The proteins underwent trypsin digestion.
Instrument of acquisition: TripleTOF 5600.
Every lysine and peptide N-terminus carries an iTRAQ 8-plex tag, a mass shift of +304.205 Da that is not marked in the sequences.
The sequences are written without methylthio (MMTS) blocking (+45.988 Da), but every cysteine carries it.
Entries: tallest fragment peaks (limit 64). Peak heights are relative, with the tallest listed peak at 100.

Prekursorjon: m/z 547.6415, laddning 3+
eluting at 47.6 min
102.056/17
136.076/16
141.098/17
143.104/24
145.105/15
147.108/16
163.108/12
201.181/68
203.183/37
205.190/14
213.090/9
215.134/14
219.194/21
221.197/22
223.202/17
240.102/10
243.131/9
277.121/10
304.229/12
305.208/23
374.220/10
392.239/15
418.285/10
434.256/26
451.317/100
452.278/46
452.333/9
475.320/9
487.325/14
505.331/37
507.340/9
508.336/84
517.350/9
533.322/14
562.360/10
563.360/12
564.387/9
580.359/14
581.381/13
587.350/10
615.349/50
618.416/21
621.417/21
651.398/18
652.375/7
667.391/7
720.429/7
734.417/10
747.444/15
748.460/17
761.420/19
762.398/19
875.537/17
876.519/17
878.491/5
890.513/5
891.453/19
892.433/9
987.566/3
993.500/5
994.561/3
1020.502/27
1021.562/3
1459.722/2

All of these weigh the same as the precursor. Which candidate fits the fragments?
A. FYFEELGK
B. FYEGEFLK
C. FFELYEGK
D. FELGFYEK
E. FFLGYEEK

Answer A: FYFEELGK.

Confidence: 0.99
Ion assignments: {"Y immonium": 136.076, "y1": 451.317, "b1": 452.278, "y2": 508.336, "a2": 587.350, "b2": 615.349, "y3": 621.417, "a3": 734.417, "b3": 762.398, "b4": 891.453, "b5": 1020.502}